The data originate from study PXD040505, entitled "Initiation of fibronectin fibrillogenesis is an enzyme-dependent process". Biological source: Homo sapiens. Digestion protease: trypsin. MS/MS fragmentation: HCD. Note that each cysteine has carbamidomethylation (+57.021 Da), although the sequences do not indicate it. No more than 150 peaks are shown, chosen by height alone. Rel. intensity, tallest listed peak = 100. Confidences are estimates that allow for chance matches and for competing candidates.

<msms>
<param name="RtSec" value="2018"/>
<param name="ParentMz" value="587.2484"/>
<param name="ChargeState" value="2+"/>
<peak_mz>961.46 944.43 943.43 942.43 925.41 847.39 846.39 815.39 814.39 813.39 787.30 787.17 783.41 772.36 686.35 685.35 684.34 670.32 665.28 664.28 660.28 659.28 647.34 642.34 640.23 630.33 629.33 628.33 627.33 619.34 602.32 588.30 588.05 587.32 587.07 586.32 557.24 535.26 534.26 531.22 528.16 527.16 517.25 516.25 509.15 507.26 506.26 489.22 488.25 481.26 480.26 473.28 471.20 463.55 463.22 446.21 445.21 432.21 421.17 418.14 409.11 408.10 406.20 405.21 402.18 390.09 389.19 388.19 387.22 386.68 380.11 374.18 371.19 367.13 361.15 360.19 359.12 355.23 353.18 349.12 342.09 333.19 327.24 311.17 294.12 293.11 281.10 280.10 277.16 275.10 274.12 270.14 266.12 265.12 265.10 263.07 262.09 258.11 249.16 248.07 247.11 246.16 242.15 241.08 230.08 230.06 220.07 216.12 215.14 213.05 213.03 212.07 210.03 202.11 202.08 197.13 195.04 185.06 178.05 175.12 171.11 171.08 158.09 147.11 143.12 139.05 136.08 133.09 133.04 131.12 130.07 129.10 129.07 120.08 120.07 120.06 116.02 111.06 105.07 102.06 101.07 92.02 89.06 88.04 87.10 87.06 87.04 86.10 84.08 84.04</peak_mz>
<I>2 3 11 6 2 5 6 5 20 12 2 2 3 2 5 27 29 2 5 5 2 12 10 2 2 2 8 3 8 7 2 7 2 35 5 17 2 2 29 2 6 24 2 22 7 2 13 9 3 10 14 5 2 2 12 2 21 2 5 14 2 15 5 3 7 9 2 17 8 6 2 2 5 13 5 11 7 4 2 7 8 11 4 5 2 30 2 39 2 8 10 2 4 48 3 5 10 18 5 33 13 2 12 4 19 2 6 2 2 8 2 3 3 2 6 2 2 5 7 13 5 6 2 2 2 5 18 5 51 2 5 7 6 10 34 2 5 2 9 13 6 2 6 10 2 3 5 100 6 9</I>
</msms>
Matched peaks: 120.07 [y1]; 280.10 [y2]; 367.13 [y3]; 527.16 [y4]; 293.11 [b2]; 406.20 [b3]; 463.22 [b4]; 534.26 [b5]; 647.34 [b6]; 262.09 [y2-18]; 349.12 [y3-18]; 509.15 [y4-18]; 275.10 [b2-18]; 388.19 [b3-18]; 445.21 [b4-18]; 516.25 [b5-18]; 629.33 [b6-18]; 102.06 [a1]; 265.12 [a2]; 506.26 [a5]; 619.34 [a6]; 101.07 [internal GA-28]; 129.07 [internal GA]; 143.12 [internal LG-28]; 171.11 [internal LG]; 220.07 [internal CS-28]; 230.06 [internal CS-18]; 242.15 [internal LGA]; 248.07 [internal CS]; 249.16 [internal YL-28]; 274.12 [internal IC]; 277.16 [internal YL]; 355.23 [internal LGAI]; 361.15 [internal ICS]; 390.09 [internal CSC-18]; 402.18 [internal GAIC]; 405.21 [internal YLGA]; 408.10 [internal CSC]; 84.04 [immonium E-18]; 86.10 [immonium L/I]; 133.04 [immonium C(cam)]; 136.08 [immonium Y]; 87.10 [immonium L/I isotope]; 266.12 [a2 isotope]; 281.10 [y2 isotope]; 294.12 [b2 isotope]; 389.19 [b3-18 isotope]; 409.11 [internal CSC isotope]; 446.21 [b4-18 isotope]; 507.26 [a5 isotope]; 517.25 [b5-18 isotope]; 528.16 [y4 isotope]; 535.26 [b5 isotope]; 630.33 [b6-18 isotope]
Putative peptide: EYLGAICSCT
Posterior probability: 99%
Mods: only the fixed ones | Theoretical neutral mass: 1172.4842 Da | Source protein: Fibronectin (FN1, P02751) | Cleavage: one end was not made by the enzyme | Residues the ladder does not order: E1-Y2